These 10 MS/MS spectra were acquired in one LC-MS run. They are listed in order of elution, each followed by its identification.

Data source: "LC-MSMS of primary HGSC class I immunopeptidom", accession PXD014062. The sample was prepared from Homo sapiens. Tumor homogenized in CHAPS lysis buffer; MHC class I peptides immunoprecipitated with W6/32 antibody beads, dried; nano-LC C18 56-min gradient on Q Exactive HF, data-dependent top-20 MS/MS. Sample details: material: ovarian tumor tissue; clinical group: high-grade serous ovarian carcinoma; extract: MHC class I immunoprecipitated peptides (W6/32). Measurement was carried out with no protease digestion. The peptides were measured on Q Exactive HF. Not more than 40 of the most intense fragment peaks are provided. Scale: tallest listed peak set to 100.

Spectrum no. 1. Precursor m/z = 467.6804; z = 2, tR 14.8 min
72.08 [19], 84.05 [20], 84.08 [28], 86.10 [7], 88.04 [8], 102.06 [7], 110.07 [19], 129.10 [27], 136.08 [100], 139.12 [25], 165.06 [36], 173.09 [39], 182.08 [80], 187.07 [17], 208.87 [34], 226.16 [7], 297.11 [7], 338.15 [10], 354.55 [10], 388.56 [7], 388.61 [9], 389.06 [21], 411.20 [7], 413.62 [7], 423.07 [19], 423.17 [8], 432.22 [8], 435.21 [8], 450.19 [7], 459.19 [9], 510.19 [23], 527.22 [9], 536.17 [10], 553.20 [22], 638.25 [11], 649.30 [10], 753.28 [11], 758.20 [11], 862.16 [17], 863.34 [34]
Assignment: AEHGDQDY
Match confidence: near certain, 98%
Share of listed intensity explained: 44%
Cleavages seen: 4 of 7
Measured neutral mass: 933.346 Da
Peak assignments: 84.05 [Imm-E-H2O], 88.04 [Imm-D], 102.06 [Imm-E], 110.07 [Imm-H], 136.08 [Imm-Y], 173.09 [a2+], 182.08 [y1+], 297.11 [y2+], 338.15 [b3+], 510.19 [b5+], 638.25 [b6+], 753.28 [b7+]

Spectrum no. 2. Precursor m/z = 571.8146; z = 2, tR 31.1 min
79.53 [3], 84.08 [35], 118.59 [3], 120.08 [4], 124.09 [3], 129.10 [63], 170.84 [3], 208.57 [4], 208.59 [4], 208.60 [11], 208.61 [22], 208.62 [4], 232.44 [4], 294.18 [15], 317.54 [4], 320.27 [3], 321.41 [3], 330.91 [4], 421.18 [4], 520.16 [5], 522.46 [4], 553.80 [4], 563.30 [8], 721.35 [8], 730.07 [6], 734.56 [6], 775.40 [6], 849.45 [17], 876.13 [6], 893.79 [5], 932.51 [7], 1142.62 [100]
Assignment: KENSYVKKF
Match confidence: very likely, 90%
Share of listed intensity explained: 50%
Cleavages seen: 2 of 8
Measured neutral mass: 1141.615 Da
Peak assignments: 84.08 [Imm-K-NH3], 120.08 [Imm-F], 294.18 [y2+], 563.30 [precursor-NH3++], 721.35 [b6+], 849.45 [b7+], 1142.62 [precursor+]

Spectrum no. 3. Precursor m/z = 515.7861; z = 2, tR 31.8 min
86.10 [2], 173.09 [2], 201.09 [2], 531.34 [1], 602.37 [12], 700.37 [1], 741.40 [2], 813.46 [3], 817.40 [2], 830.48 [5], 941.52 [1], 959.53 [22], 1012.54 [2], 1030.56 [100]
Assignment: AEIDRRISA
Match confidence: near certain, 99%
Share of listed intensity explained: 97%
Cleavages seen: 5 of 8
Measured neutral mass: 1029.558 Da
Peak assignments: 86.10 [Imm-L/I], 173.09 [a2+], 201.09 [b2+], 602.37 [y5+], 700.37 [y6-NH3+], 741.40 [b6+], 813.46 [y7-NH3+], 830.48 [y7+], 941.52 [b8+], 959.53 [y8+], 1030.56 [precursor+]

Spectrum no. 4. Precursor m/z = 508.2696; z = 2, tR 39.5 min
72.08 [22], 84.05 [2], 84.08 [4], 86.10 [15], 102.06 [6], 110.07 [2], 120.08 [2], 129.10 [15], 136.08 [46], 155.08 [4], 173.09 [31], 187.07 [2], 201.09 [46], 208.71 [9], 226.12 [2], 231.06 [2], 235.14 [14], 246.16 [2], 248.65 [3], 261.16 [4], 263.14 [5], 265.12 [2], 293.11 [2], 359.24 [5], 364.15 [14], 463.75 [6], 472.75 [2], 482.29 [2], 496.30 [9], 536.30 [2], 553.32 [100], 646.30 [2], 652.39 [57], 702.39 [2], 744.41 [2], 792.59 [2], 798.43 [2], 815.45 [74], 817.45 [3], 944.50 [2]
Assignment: AEYVGHLRA
Match confidence: near certain, 99%
Share of listed intensity explained: 89%
Cleavages seen: 8 of 8
Measured neutral mass: 1014.525 Da
Peak assignments: 72.08 [Imm-V], 84.05 [Imm-E-H2O], 86.10 [Imm-L/I], 102.06 [Imm-E], 110.07 [Imm-H], 136.08 [Imm-Y], 173.09 [a2+], 201.09 [b2+], 235.14 [int YV-CO], 246.16 [y2+], 248.65 [y4++], 263.14 [int YV], 265.12 [int EY-CO], 293.11 [int EY], 359.24 [y3+], 364.15 [b3+], 463.75 [b8++], 472.75 [y8++], 496.30 [y4+], 536.30 [y5-NH3+], 553.32 [y5+], 652.39 [y6+], 798.43 [y7-NH3+], 815.45 [y7+], 944.50 [y8+]

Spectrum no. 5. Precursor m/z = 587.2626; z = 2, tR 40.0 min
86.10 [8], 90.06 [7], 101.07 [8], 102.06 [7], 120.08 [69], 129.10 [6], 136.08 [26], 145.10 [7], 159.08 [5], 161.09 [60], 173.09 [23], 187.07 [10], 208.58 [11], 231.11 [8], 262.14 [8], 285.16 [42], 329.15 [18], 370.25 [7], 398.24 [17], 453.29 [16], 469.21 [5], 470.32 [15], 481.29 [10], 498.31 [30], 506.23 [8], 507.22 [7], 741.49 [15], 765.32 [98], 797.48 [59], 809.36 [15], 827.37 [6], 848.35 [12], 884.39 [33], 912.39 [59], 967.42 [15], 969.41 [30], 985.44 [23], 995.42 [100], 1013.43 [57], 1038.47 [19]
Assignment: GEYRGSDFTAA
Match confidence: near certain, 99%
Share of listed intensity explained: 62%
Cleavages seen: 6 of 10
Measured neutral mass: 1172.511 Da
Peak assignments: 90.06 [y1+], 102.06 [Imm-E], 120.08 [Imm-F], 136.08 [Imm-Y], 145.10 [int TA-CO], 159.08 [a2+], 161.09 [y2+], 173.09 [int TA], 187.07 [b2+], 262.14 [y3+], 506.23 [b4+], 507.22 [b9++], 765.32 [b7+], 884.39 [a8+], 912.39 [b8+], 985.44 [a9+], 995.42 [b9-H2O+], 1013.43 [b9+]

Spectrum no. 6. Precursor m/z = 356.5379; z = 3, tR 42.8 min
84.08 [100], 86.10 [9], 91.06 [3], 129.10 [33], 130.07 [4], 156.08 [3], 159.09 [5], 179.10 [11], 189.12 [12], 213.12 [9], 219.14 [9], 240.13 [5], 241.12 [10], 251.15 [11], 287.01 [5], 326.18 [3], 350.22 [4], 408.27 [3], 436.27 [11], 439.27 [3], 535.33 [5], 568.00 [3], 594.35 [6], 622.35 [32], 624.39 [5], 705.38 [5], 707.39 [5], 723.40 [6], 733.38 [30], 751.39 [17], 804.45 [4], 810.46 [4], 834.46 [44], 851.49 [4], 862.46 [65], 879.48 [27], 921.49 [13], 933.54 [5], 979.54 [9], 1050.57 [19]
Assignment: KEWGKLHVA
Match confidence: near certain, 99%
Share of listed intensity explained: 50%
Cleavages seen: 5 of 8
Measured neutral mass: 1066.592 Da
Peak assignments: 84.08 [Imm-K-NH3], 86.10 [Imm-L/I], 159.09 [Imm-W], 189.12 [y2+], 240.13 [b2-H2O+], 241.12 [b2-NH3+], 326.18 [y3+], 350.22 [int LHV], 436.27 [int GKLH], 439.27 [y4+], 624.39 [y6+], 810.46 [y7+], 851.49 [a7+], 862.46 [b7-NH3+], 879.48 [b7+], 921.49 [y8-H2O+]

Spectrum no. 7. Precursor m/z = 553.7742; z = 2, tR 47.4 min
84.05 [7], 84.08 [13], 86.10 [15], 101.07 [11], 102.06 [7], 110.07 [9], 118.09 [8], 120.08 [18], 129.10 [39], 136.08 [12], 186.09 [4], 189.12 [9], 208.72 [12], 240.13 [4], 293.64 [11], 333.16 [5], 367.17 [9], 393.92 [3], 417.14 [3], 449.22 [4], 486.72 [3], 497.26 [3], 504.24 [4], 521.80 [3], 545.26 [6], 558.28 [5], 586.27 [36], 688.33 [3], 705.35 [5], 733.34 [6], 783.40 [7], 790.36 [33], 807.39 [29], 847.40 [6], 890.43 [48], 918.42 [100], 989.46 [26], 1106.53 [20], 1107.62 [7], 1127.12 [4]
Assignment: REYHFGQAV
Match confidence: near certain, 99%
Share of listed intensity explained: 69%
Cleavages seen: 6 of 8
Measured neutral mass: 1105.534 Da
Peak assignments: 84.05 [Imm-E-H2O], 101.07 [Imm-Q], 102.06 [Imm-E], 110.07 [Imm-H], 118.09 [y1+], 120.08 [Imm-F], 136.08 [Imm-Y], 186.09 [int GQ], 189.12 [y2+], 293.64 [b4++], 333.16 [int FGQ], 367.17 [b5++], 449.22 [b3+], 486.72 [b8-NH3++], 545.26 [precursor-NH3++], 558.28 [a4+], 586.27 [b4+], 705.35 [a5+], 733.34 [b5+], 790.36 [b6+], 890.43 [a7+], 918.42 [b7+], 989.46 [b8+]

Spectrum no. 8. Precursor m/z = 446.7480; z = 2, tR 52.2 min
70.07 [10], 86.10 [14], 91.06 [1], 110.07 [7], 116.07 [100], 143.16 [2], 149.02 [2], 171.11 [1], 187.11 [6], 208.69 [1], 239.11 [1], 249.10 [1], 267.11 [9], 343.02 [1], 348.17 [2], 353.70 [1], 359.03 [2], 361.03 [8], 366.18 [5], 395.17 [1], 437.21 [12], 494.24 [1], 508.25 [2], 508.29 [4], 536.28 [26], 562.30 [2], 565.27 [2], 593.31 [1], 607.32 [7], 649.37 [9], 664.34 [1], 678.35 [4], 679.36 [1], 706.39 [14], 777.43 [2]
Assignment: HEVAVLGAP
Match confidence: near certain, 99%
Share of listed intensity explained: 85%
Cleavages seen: 7 of 8
Measured neutral mass: 891.481 Da
Peak assignments: 70.07 [Imm-P], 86.10 [Imm-L/I], 110.07 [Imm-H], 116.07 [y1+], 171.11 [int VA], 187.11 [y2+], 239.11 [a2+], 249.10 [b2-H2O+], 267.11 [b2+], 348.17 [b3-H2O+], 353.70 [b7++], 366.18 [b3+], 437.21 [b4+], 508.29 [a5+], 536.28 [b5+], 649.37 [b6+], 706.39 [b7+], 777.43 [b8+]

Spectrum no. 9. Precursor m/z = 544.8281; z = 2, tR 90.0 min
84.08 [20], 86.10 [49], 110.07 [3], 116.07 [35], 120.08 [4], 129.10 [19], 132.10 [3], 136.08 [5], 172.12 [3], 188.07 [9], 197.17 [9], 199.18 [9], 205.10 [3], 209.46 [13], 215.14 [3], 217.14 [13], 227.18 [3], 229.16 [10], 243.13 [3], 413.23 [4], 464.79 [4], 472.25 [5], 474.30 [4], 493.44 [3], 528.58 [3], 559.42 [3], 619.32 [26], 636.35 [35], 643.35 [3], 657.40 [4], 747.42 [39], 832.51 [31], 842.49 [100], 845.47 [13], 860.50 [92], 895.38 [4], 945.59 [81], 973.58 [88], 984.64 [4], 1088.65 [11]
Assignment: RESVFKLLP
Match confidence: very likely, 95%
Share of listed intensity explained: 78%
Cleavages seen: 5 of 8
Measured neutral mass: 1087.642 Da
Peak assignments: 84.08 [Imm-K-NH3], 86.10 [Imm-L/I], 116.07 [y1+], 120.08 [Imm-F], 199.18 [int LL-CO], 227.18 [int LL], 229.16 [y2+], 472.25 [b4+], 619.32 [b5+], 747.42 [b6+], 832.51 [a7+], 842.49 [b7-H2O+], 860.50 [b7+], 945.59 [a8+], 973.58 [b8+], 1088.65 [precursor+]

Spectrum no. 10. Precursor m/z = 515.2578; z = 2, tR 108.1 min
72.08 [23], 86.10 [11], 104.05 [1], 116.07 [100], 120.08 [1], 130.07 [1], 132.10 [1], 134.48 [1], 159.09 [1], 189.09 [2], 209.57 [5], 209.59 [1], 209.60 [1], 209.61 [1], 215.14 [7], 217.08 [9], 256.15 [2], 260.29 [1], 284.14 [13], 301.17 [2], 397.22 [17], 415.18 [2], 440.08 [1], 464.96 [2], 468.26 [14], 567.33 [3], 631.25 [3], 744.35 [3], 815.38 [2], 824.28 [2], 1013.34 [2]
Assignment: SEMPWLAVP
Match confidence: near certain, 99%
Share of listed intensity explained: 89%
Cleavages seen: 5 of 8
Measured neutral mass: 1028.501 Da
Peak assignments: 72.08 [Imm-V], 86.10 [Imm-L/I], 104.05 [Imm-M], 116.07 [y1+], 159.09 [Imm-W], 189.09 [a2+], 215.14 [y2+], 217.08 [b2+], 256.15 [int PW-CO], 284.14 [int PW], 397.22 [int PWL], 415.18 [int MPW], 468.26 [int PWLA], 567.33 [int PWLAV], 631.25 [b5+], 744.35 [b6+], 815.38 [b7+]